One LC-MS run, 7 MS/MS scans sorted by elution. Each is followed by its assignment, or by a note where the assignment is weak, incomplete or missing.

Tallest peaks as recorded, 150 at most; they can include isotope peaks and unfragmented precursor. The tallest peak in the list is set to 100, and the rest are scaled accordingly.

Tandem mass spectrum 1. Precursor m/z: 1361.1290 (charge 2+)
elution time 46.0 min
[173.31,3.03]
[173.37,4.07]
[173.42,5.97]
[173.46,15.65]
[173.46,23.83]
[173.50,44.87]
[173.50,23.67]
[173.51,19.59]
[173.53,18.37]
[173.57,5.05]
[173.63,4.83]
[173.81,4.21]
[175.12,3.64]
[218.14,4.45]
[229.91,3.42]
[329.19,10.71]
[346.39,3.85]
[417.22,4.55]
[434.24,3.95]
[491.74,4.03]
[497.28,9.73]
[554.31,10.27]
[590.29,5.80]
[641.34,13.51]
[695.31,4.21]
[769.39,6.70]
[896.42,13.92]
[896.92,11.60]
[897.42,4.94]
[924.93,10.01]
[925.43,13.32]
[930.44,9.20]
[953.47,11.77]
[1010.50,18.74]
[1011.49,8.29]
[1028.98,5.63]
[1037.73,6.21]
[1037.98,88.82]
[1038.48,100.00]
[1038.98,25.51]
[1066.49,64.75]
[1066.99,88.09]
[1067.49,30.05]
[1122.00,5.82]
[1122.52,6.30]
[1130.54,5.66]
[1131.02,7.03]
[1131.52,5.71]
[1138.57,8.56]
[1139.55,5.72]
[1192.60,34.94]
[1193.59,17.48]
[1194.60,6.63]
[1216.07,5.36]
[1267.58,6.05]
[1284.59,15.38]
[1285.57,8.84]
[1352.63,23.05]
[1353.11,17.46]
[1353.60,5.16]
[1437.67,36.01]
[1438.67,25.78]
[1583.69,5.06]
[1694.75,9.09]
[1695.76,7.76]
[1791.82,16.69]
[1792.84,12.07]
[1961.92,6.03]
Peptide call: GFSGLQGP[Oxidation]P[Oxidation]GPP[Oxidation]GSP[Oxidation]GEQGPSGASGPAGPR (prob. 0.70); or none of these (prob. 0.30)
Peak assignments: y1 175.12, y3 329.19, y5 497.28, y6 554.31, y7 641.34, y9 769.39, y11 953.47, y12 1010.50, y13 1138.57, y14 1267.58, y16 1437.67, y19 1694.75, y20 1791.82, y20 2+ 896.42, y21 2+ 924.93, y22 1961.92, y23 2+ 1037.98, y24 2+ 1066.49, y25 2+ 1130.54, b6 590.29, b10 930.44, b14 1284.59, b17 1583.69, y23-H2O 2+ 1028.98, y25-NH3 2+ 1122.00, precursor-NH3 2+ 1352.63, y20 2+ M+1 896.92, y20 2+ M+2 897.42, y21 2+ M+1 925.43, y12 M+1 1011.49, y23 2+ M+1 1038.48, y23 2+ M+2 1038.98, y24 2+ M+1 1066.99, y24 2+ M+2 1067.49, y16 M+1 1438.67, y19 M+1 1695.76

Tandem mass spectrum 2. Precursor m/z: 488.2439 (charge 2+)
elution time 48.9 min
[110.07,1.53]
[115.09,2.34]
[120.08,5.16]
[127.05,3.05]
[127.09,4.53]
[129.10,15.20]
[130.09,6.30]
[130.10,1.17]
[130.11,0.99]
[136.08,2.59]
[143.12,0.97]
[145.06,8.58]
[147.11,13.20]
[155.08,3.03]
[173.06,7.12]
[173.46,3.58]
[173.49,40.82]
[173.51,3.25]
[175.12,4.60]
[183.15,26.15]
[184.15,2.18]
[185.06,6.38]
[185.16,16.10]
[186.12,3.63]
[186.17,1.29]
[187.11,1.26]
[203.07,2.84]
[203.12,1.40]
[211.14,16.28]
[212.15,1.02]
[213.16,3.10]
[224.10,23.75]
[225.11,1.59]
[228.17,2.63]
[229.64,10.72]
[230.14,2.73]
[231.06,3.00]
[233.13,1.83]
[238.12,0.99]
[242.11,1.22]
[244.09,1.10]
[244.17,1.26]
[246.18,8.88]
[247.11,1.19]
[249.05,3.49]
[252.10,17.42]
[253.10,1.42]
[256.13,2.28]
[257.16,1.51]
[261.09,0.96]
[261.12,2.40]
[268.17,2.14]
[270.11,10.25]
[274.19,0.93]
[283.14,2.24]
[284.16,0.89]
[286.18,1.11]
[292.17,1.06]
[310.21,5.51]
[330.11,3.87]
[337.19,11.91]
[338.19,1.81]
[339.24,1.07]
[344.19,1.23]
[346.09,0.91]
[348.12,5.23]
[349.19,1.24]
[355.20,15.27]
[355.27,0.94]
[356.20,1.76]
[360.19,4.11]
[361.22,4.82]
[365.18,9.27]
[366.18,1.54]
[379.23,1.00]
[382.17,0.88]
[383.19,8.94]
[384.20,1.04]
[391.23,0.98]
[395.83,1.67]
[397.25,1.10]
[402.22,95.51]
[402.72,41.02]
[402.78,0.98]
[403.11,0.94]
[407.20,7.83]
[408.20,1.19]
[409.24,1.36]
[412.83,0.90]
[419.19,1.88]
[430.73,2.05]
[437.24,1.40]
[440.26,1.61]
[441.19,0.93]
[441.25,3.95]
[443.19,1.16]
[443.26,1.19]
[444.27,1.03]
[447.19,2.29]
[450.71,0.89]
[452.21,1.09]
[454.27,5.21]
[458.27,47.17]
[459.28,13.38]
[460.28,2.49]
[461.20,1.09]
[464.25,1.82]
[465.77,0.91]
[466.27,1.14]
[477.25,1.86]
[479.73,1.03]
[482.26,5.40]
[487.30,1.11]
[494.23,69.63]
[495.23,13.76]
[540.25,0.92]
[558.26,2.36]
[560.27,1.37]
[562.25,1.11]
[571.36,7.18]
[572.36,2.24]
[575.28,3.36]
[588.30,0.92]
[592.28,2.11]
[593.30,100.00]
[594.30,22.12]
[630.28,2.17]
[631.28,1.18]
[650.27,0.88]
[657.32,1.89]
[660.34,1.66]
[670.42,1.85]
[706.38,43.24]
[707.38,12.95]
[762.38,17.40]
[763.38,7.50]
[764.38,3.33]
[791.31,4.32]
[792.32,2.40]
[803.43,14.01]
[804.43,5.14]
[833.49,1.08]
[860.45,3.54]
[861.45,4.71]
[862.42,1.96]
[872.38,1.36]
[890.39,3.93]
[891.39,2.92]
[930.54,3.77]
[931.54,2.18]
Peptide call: N[Deamidated]GPLVSC[Carboxymethyl]VK (prob. 0.99)
Peak assignments: y1 147.11, y2 246.18, y3 407.20, y4 494.23, y5 593.30, y6 706.38, y7 803.43, y7 2+ 402.22, y8 860.45, y8 2+ 430.73, b2 173.06, b3 270.11, b4 383.19, b5 482.26, y1-H2O 129.10, y1-NH3 130.09, y2-H2O 228.17, y5-H2O 575.28, b3-H2O 252.10, b4-H2O 365.18, b5-H2O 464.25, a2 145.06, a3 242.11, a4 355.20, a5 454.27, GP-CO internal 127.09, GP internal 155.08, PL-CO internal 183.15, LV-CO internal 185.16, VS internal 187.11, PL internal 211.14, LV internal 213.16, SC[Carboxymethyl] internal 249.05, C[Carboxymethyl]V internal 261.09, GPL internal 268.17, PLV internal 310.21, VSC[Carboxymethyl]-H2O internal 330.11, VSC[Carboxymethyl] internal 348.12, PLVS internal 397.25, VSC[Carboxymethyl]V internal 447.19, LVSC[Carboxymethyl] internal 461.20, PLVSC[Carboxymethyl] internal 558.26, PLVSC[Carboxymethyl]V internal 657.32, y1-H2O M+1 130.11, PL-CO internal M+1 184.15, LV-CO internal M+1 186.17, PL internal M+1 212.15, b3-H2O M+1 253.10, a4 M+1 356.20, b4 M+1 384.20, y7 2+ M+1 402.72, y3 M+1 408.20, y4 M+1 495.23, y5 M+1 594.30, y6 M+1 707.38, y7 M+1 804.43

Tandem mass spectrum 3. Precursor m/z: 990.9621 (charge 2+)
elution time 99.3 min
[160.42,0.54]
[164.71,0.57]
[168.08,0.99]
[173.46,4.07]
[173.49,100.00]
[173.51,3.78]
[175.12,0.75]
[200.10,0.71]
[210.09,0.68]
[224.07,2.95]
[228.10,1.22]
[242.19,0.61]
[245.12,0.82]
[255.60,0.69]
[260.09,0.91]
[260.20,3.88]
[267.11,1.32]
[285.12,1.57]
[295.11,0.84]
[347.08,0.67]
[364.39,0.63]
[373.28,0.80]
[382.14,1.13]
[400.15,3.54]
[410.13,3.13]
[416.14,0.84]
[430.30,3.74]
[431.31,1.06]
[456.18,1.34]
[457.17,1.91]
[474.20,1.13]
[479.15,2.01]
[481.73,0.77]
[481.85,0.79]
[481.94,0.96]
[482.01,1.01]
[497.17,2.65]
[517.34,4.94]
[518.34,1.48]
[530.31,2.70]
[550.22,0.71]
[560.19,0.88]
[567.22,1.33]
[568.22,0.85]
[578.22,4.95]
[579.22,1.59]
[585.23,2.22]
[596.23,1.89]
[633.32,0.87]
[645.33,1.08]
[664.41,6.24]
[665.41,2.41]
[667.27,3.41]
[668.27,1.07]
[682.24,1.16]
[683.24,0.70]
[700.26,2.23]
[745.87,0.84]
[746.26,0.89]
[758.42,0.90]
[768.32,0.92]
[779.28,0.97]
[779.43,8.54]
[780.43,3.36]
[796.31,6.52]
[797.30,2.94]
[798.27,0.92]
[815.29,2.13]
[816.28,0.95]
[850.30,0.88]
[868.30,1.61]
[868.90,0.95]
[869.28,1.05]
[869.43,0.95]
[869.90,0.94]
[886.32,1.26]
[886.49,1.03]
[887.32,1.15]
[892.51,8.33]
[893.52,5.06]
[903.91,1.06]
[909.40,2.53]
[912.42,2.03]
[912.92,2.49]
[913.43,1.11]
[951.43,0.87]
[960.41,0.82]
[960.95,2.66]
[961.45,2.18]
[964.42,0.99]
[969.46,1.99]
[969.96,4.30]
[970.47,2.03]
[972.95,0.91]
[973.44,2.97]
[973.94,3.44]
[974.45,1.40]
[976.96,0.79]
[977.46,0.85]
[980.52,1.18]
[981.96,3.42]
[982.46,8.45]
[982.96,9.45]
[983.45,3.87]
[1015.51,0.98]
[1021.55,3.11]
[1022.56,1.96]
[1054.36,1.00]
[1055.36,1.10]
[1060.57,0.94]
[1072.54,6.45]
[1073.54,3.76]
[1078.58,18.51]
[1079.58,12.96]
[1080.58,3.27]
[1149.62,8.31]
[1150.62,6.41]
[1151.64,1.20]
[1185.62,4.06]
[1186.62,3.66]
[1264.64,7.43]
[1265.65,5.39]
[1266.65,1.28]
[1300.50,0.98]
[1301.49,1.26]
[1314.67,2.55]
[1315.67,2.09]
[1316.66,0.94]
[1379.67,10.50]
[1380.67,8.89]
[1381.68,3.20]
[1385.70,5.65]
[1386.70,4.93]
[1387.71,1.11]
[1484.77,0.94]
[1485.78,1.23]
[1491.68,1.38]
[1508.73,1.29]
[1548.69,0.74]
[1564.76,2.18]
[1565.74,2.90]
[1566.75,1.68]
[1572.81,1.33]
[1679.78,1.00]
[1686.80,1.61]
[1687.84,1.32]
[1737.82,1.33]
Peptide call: R[Deamidated]SGDGQDDAGELDFSGLLK (prob. 0.99)
Peak assignments: y2 260.20, y3 373.28, y4 430.30, y5 517.34, y6 664.41, y7 779.43, y8 892.51, y9 1021.55, y10 1078.58, y11 1149.62, y12 1264.64, y13 1379.67, y15 1564.76, y16 1679.78, y17 2+ 868.90, y18 2+ 912.42, b2 245.12, b5 474.20, y2-H2O 242.19, y10-H2O 1060.57, y18-NH3 2+ 903.91, b2-NH3 228.10, b3-NH3 285.12, b4-NH3 400.15, b5-H2O 456.18, b5-NH3 457.17, b6-NH3 585.23, b7-NH3 700.26, b9-NH3 886.32, b13-NH3 1300.50, b16-NH3 2+ 796.31, b18-NH3 2+ 909.40, precursor-H2O 2+ 981.96, precursor-NH3 2+ 982.46, SGD internal 260.09, y4 M+1 431.31, y5 M+1 518.34, y6 M+1 665.41, y7 M+1 780.43, b9-NH3 M+1 887.32, y8 M+1 893.52, y18 2+ M+1 912.92, precursor-NH3 2+ M+1 982.96, precursor-NH3 2+ M+2 983.45, y9 M+1 1022.56, y10 M+1 1079.58, y10 M+2 1080.58, y11 M+1 1150.62, y12 M+1 1265.65, y12 M+2 1266.65, y13 M+1 1380.67, y13 M+2 1381.68

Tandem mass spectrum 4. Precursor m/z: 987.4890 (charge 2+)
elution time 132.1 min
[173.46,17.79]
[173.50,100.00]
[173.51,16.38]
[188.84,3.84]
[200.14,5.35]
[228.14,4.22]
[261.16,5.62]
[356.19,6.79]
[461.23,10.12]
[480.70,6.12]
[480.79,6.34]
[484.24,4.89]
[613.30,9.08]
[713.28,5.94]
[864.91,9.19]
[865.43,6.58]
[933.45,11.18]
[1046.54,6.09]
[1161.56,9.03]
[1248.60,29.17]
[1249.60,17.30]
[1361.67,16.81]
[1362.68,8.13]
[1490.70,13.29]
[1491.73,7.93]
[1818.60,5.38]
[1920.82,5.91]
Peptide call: NLQQEISDLTEQ[Deamidated]IAEGGK (prob. 0.90)
Peak assignments: y3 261.16, y5 461.23, y9 933.45, y10 1046.54, y11 1161.56, y12 1248.60, y13 1361.67, y14 1490.70, b2 228.14, b3 356.19, b4 484.24, b5 613.30, y16-H2O 2+ 864.91, a2 200.14, y12 M+1 1249.60, y13 M+1 1362.68

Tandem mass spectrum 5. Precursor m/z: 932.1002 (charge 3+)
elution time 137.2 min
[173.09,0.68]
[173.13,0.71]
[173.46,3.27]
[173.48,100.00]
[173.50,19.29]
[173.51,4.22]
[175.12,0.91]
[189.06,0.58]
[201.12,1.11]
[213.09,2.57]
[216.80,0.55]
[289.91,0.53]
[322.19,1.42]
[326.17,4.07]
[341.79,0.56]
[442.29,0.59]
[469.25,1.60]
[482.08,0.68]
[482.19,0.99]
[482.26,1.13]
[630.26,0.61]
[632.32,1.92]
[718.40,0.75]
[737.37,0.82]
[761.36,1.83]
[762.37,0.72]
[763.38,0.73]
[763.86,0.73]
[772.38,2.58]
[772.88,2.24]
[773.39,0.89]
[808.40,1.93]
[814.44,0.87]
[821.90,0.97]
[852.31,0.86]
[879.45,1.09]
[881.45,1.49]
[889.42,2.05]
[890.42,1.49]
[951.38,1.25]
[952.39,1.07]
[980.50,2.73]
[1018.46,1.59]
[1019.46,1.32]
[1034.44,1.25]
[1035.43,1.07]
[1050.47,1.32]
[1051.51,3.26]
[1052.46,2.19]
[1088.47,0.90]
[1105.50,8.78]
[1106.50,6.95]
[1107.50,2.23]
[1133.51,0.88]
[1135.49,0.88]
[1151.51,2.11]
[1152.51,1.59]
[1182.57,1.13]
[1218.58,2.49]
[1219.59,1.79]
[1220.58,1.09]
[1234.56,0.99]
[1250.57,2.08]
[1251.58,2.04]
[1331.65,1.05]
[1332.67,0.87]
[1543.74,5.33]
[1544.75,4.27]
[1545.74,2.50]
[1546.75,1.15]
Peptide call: VTPNC[Carboxymethyl]GSTSFVVPDLISEQEYFFR isolated at M+1 (prob. 0.80); or VTPN[Deamidated]C[Carboxymethyl]GSTSFVVPDLISEQEYFFR (prob. 0.10)
The extra dalton could be deamidation or an isotope peak.
Peak assignments for the first candidate: y1 175.12, y2 322.19, y3 469.25, y4 632.32, y5 761.36, y6 889.42, y7 1018.46, y8 1105.50, y9 1218.58, y10 1331.65, y12 1543.74, y12 2+ 772.38, y13 2+ 821.90, b2 201.12, b6 630.26, b11 1151.51, b12 1250.57, y8-NH3 1088.47, y12-H2O 2+ 763.38, y12-NH3 2+ 763.86, y20-H2O 2+ 1182.57, b10-H2O 1034.44, b11-H2O 1133.51, a2 173.13, PDL internal 326.17, y12 2+ M+1 772.88, y12 2+ M+2 773.39, y7 M+1 1019.46, b10-H2O M+1 1035.43, y8 M+1 1106.50, y8 M+2 1107.50, b11 M+1 1152.51, y9 M+1 1219.59, y9 M+2 1220.58, b12 M+1 1251.58, y12 M+1 1544.75, y12 M+2 1545.74, y12 M+3 1546.75

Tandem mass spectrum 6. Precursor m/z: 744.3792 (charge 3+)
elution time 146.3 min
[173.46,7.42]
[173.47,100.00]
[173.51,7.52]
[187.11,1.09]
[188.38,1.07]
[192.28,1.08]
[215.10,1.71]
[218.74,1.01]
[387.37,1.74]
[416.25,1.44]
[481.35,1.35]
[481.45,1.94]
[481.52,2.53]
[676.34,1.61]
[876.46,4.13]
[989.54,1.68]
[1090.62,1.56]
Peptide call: DVVEN[Deamidated]GEAVVQTLSLMEQLR (prob. 0.80); or none of these (prob. 0.20)
Peak assignments: y3 416.25, y5 676.34, y7 876.46, y8 989.54, b2 215.10, a2 187.11

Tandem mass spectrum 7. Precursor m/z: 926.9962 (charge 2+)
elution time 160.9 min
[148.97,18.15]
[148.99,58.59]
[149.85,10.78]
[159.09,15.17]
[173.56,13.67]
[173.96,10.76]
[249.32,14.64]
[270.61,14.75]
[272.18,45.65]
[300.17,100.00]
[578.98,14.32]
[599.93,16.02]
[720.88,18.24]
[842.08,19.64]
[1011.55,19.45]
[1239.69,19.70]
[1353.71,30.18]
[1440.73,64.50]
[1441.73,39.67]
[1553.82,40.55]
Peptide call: IWISN[Deamidated]GGLADLFTVFAK (prob. 0.85); or none of these (prob. 0.15)
Peak assignments: y9 1011.55, y13 1353.71, y14 1440.73, y14 2+ 720.88, y15 1553.82, b2 300.17, a2 272.18, imm(W) 159.09, y14 M+1 1441.73

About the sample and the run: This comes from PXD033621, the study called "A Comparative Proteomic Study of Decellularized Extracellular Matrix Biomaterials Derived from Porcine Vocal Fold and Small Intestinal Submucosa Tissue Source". Sampled organism(s): Sus scrofa. The study compares the proteomes of decellularized extracellular matrix (dECM) biomaterials from two porcine tissue sources. Native vocal fold tissue, vocal fold dECM, and a commercial small intestinal submucosa dECM were each analysed in six runs. Experimental condition: material: vocal fold; treatment: native (not decellularized). Proteolysis: trypsin. The measurements were made on Orbitrap Fusion.